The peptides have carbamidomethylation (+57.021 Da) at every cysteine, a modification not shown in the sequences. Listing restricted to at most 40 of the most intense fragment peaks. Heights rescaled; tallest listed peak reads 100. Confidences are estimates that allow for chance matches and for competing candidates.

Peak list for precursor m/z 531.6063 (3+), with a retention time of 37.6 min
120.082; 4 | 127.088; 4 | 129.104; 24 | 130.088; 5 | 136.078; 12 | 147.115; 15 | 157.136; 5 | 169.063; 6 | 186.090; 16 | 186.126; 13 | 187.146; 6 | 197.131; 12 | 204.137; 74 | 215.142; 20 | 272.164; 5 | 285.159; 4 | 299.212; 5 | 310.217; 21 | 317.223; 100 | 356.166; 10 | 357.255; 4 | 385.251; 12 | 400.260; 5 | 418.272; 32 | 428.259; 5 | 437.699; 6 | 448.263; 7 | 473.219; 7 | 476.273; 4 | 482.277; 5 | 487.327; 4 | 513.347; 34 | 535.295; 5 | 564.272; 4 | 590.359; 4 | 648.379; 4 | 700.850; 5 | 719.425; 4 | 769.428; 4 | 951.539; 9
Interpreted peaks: {"204.137": "y2", "129.104": "y1-H2O", "147.115": "y1", "186.126": "y2-H2O", "136.078": "imm(Y)", "356.166": "b6²⁺", "473.219": "b8²⁺", "448.263": "y4", "437.699": "b7²⁺", "130.088": "y1-NH3", "535.295": "y5", "272.164": "ALS internal", "648.379": "y6", "719.425": "y7", "564.272": "b10-H2O²⁺", "120.082": "imm(F)"}
Call: TSNRHDYALSPFGK
Estimated confidence: 0.99
Modified residues: none | Chemical formula: C70H105N21O22 | Precursor error: +14.3 ppm | Share of listed intensity explained: 38% | Bonds covered: 7 of 13 | Source protein: Phosphopentomutase (deoB, A0AAW9JTJ2) | Position in protein: 205-218 | Organism: Carnobacterium maltaromaticum

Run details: Experimental condition: material: bacterial cells; medium: meat simulation medium; time: exponential growth phase. The digesting enzyme was trypsin. How were the spectra acquired? On Q Exactive HF-X, using HCD.